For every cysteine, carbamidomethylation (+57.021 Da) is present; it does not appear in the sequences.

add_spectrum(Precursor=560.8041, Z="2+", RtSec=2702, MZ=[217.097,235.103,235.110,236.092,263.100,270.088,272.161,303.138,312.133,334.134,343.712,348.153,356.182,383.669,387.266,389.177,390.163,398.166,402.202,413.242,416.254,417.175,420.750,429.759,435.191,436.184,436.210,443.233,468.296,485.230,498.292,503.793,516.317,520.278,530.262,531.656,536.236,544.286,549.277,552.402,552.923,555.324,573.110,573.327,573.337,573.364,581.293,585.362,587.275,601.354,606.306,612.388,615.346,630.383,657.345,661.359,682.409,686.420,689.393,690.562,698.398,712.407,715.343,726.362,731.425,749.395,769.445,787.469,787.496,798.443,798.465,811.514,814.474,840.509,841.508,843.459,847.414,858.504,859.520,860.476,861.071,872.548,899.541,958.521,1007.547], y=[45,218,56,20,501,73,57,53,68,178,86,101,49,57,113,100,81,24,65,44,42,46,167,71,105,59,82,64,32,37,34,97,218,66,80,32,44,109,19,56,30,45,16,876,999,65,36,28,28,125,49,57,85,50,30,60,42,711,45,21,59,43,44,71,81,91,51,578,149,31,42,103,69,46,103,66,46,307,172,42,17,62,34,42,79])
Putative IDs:
- DFATLGELVR [99%]
Formula: C50H81N13O16
Calculated monoisotopic mass: 1119.5924 Da
Explained intensity: 49%
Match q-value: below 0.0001
Protein match: Beta-lactamase family protein (CCNA_00912, A0A0H3C844)
Peak assignments: 235.110 = a2, 263.100 = b2, 272.161 = TLG internal, 334.134 = b3, 343.712 = y6(2+), 387.266 = y3, 413.242 = LGEL internal, 417.175 = b4-H2O, 420.750 = y8-H2O(2+), 429.759 = y8(2+), 435.191 = b4, 516.317 = y4, 530.262 = b5-H2O, 555.324 = y5-H2O, 573.337 = y5, 587.275 = b6-H2O, 686.420 = y6, 769.445 = y7-H2O, 787.469 = y7, 840.509 = y8-H2O, 847.414 = b8, 858.504 = y8

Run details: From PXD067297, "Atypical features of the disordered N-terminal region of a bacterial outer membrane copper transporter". Sample species: Caulobacter vibrioides NA1000. Conditions of this sample: strain: NA1000; medium: PYE. Proteins were subjected to digestion with trypsin. Tandem mass spectra were obtained on timsTOF Pro.